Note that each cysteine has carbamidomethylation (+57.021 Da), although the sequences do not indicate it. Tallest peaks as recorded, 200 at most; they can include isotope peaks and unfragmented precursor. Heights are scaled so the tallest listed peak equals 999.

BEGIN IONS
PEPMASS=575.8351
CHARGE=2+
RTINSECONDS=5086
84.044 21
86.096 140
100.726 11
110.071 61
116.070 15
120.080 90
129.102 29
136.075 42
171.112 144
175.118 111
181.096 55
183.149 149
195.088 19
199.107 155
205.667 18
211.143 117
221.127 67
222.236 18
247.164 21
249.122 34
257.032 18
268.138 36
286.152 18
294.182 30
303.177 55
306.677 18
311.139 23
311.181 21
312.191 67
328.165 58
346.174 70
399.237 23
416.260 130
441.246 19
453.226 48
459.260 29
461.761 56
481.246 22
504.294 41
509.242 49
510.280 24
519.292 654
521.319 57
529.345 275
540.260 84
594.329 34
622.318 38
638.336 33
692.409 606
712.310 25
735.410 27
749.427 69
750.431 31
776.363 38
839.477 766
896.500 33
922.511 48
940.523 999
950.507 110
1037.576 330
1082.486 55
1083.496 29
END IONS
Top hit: LPTFYLLQR [99%]
Mods: none | Molecular formula: C56H87N13O13 | Precursor mass error: +0.9 ppm | Share of listed intensity explained: 85% | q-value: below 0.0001 | Protein match: Uncharacterized protein (TGME49_203290, S8GE72) | Location: 301-309 | Measured neutral mass: 1149.656 Da
Labelled peaks: 175.118 -> y_1 +R; 303.177 -> y_2 +Q; 416.260 -> y_3 +L; 529.345 -> y_4 +L; 692.409 -> y_5 +Y; 839.477 -> y_6 +F; 940.523 -> y_7 +T; 1037.576 -> y_8 +P; 519.292 -> y_8²⁺; 211.143 -> b_2 +LP; 312.191 -> b_3 +T; 459.260 -> b_4 +F; 622.318 -> b_5 +Y; 735.410 -> b_6 +L; 286.152 -> y_2-NH3; 399.237 -> y_3-NH3; 922.511 -> y_7-H2O; 461.761 -> y_7-H2O²⁺; 294.182 -> b_3-H2O; 441.246 -> b_4-H2O; 183.149 -> a_2; 594.329 -> a_5; 171.112 -> int. PT-CO; 181.096 -> int. PT-H2O; 199.107 -> int. PT; 221.127 -> int. TF-CO; 249.122 -> int. TF; 311.139 -> int. FY; 328.165 -> int. PTF-H2O; 346.174 -> int. PTF; 509.242 -> int. PTFY; 84.044 -> Imm-Q-NH3; 86.096 -> Imm-L/I; 120.080 -> Imm-F; 136.075 -> Imm-Y

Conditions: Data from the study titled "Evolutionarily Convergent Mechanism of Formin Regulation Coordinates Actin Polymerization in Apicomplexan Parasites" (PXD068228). Species: Toxoplasma gondii ME49. The sample: strain: ME49; extract: in-gel tryptic digest. For digestion, trypsin was used. The spectra were recorded on Orbitrap Eclipse.